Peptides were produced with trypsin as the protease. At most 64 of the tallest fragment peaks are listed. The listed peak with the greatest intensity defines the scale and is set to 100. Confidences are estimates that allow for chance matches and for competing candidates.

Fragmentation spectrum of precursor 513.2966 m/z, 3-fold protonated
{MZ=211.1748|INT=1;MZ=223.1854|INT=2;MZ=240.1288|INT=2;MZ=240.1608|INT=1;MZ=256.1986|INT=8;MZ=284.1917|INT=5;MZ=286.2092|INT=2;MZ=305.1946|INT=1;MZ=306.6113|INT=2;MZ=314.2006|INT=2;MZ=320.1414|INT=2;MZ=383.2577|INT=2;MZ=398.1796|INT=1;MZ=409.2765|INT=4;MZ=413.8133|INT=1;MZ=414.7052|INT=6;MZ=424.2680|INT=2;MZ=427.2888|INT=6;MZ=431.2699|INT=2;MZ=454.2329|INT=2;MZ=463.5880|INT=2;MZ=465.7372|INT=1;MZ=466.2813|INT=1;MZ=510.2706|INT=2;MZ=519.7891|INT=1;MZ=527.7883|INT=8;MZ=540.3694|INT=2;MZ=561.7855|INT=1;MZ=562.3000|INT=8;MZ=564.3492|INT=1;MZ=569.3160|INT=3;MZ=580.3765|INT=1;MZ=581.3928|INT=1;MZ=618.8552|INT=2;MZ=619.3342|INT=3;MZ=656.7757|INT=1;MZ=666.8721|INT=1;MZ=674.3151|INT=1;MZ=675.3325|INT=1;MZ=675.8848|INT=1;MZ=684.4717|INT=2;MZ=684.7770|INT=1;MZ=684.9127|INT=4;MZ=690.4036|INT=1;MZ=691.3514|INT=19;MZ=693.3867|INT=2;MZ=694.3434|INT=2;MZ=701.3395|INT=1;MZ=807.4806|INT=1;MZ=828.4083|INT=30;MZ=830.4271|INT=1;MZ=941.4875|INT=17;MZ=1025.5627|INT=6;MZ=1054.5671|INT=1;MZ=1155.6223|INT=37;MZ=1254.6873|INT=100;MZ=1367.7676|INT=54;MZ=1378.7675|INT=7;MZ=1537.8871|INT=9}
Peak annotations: 1254.6873 -> y10; 1367.7676 -> y11; 1155.6223 -> y9; 828.4083 -> y6; 691.3514 -> y5; 941.4875 -> y7; 527.7883 -> y8++; 256.1986 -> a2; 562.3000 -> y4; 414.7052 -> y6++; 427.2888 -> internal LVTL; 284.1917 -> b2; 619.3342 -> y10-NH3++; 569.3160 -> y9-H2O++; 431.2699 -> y3; 424.2680 -> b7++; 383.2577 -> b3; 674.3151 -> y5-NH3; 1054.5671 -> y8; 675.8848 -> y11-NH3++
Assignment: [+57.0215]-ILVTLLHEMQKR
Probability: 80%
Alternatives: none close
Neutral mass: 1536.868 Da